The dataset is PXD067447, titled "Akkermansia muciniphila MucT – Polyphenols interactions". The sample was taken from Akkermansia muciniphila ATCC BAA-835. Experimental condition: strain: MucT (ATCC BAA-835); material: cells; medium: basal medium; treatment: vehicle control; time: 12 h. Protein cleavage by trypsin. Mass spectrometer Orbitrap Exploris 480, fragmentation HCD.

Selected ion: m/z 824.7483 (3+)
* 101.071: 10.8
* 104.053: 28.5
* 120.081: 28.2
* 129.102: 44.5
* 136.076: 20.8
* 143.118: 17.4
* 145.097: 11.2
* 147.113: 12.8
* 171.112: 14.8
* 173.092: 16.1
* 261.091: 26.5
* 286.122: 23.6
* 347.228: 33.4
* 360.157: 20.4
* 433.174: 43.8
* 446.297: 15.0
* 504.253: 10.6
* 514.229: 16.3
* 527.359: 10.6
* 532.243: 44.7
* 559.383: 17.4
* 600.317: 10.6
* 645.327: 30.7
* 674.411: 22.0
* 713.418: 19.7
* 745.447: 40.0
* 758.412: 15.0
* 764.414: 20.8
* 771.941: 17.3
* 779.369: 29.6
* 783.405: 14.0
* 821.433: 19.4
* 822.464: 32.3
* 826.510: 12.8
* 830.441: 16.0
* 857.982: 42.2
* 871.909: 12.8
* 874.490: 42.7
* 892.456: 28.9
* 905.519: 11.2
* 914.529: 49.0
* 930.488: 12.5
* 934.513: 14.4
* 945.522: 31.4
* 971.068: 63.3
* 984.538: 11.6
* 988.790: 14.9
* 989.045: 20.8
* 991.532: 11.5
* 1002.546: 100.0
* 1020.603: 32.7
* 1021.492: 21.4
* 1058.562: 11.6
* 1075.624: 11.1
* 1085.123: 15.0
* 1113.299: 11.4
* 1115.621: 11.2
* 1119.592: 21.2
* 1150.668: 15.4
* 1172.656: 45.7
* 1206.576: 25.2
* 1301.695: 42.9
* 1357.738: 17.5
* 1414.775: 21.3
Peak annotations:
- 101.071: immonium Q
- 104.053: immonium M
- 120.081: immonium F
- 136.076: immonium Y
- 764.414: b_6+
- 779.369: y_7+
- 821.433: b_7+
- 892.456: y_8+
- 934.513: b_8+
- 991.532: b_9+
- 1021.492: y_9+
- 1119.592: b_10+
- 1206.576: y_11+
What it could be: {"MRYTVIGLGQFGQELCTELSAR": 0.90}
Chemical formula: C107H174N30O33S2
Monoisotopic mass: 2471.2301 Da
Precursor mass error: -2.8 ppm
Intensity explained: 18%
Backbone bonds with an ion: 9 of 21
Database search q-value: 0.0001
Species: Akkermansia muciniphila
Order not fixed by the main ion series: M1-I6, G12-Q13, C16-R22
Probably mixed in: ATMEVILATKIEGLGAEADLVTVK [z=3] - y_1+ 147.113, b_2+ 173.092, y_3+ 347.228, b_4+ 433.174, y_4+ 446.297, b_5+ 532.243, y_5+ 559.383, b_6+ 645.327, y_6+ 674.411, y_7+ 745.447, b_7+ 758.412, y_8+ 874.490, b_9+ 930.488, y_9+ 945.522, y_10+ 1002.546, y_11+ 1115.621, y_12+ 1172.656, y_13+ 1301.695, b_13+ 1357.738, y_14+ 1414.775